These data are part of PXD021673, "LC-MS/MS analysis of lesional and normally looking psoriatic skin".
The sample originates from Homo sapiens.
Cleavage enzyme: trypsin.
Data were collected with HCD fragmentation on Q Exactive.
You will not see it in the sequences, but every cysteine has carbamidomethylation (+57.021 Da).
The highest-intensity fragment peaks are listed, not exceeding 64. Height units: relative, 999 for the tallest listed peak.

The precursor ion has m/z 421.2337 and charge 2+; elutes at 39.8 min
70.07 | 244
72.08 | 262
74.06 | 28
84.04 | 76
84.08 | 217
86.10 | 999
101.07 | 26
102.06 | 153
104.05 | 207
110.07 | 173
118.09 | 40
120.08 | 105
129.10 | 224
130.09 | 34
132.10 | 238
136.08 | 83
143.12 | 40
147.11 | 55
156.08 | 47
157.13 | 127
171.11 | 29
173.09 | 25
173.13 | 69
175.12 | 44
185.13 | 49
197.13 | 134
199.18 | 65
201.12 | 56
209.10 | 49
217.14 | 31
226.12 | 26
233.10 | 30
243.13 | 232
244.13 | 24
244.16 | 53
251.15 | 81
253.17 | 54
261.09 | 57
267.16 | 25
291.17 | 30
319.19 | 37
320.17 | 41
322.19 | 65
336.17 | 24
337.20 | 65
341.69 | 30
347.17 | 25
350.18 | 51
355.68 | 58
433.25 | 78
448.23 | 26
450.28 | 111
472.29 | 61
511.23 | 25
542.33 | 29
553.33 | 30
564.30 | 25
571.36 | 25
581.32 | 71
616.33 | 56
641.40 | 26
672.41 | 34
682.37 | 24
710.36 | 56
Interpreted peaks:
* 132.10 = y1
* 337.20 = b3
* 450.28 = b4
* 581.32 = b5
* 291.17 = b5 2+
* 710.36 = b6
* 355.68 = b6 2+
* 243.13 = y2-H2O
* 319.19 = b3-H2O
* 320.17 = b3-NH3
* 433.25 = b4-NH3
* 564.30 = b5-NH3
* 347.17 = b6-NH3 2+
* 553.33 = a5
* 682.37 = a6
* 209.10 = AH internal
* 233.10 = ME-CO internal
* 251.15 = HL internal
* 261.09 = ME internal
* 322.19 = AHL internal
* 511.23 = HLME internal
* 84.04 = immonium E-H2O
* 84.08 = immonium K-NH3
* 86.10 = immonium L/I
* 102.06 = immonium E
* 104.05 = immonium M
* 110.07 = immonium H
Assignment: KAHLMEI
Reliability: 0.80
Competing matches: none
Precursor neutral mass: 840.453 Da